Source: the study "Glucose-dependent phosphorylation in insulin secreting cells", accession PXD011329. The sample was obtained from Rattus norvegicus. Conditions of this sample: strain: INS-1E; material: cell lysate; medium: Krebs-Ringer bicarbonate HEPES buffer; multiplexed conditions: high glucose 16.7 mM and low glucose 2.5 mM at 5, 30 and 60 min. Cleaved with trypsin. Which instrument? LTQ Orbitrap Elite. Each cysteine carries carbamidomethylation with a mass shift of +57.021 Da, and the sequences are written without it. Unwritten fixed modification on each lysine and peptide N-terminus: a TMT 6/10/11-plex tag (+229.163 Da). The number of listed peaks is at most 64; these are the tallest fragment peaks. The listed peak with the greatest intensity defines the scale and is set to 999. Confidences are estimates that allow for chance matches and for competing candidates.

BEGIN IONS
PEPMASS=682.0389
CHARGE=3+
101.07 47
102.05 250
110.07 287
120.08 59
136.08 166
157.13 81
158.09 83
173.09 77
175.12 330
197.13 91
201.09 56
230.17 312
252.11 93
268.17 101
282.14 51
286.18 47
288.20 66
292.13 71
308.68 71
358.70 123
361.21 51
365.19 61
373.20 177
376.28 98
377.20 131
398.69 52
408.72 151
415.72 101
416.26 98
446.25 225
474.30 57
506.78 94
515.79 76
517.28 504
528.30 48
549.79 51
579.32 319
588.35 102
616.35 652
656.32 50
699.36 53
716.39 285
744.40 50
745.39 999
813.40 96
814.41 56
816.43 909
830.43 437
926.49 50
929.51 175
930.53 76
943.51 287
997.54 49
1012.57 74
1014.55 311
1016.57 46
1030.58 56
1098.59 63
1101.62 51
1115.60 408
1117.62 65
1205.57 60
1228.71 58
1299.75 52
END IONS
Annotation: 175.12 -> y1 +R | 288.20 -> y2 +I | 416.26 -> y3 +Q | 579.32 -> y4 +Y | 716.39 -> y5 +H | 358.70 -> y5++ | 830.43 -> y6 +N | 415.72 -> y6++ | 943.51 -> y7 +L | 1014.55 -> y8 +A | 1115.60 -> y9 +T | 446.25 -> b2 +TD | 517.28 -> b3 +A | 616.35 -> b4 +V | 745.39 -> b5 +E | 816.43 -> b6 +A | 929.51 -> b7 +L | 158.09 -> y1-NH3 | 813.40 -> y6-NH3 | 549.79 -> y9-NH3++ | 588.35 -> a4 | 173.09 -> int. TA | 201.09 -> int. EA | 252.11 -> int. NH | 268.17 -> int. ALT-H2O | 286.18 -> int. ALT | 292.13 -> int. YQ | 365.19 -> int. LNH | 101.07 -> imm. Q | 102.05 -> imm. E | 110.07 -> imm. H | 136.08 -> imm. Y | 230.17 -> tag ion
Assignment: TDAVEALTALNHYQIR (confidence 0.99)
Modifications: only the fixed ones
Monoisotopic mass: 2043.0952 Da
Error: -0.2 ppm
Bonds covered: 14 of 15
Precursor neutral mass: 2043.095 Da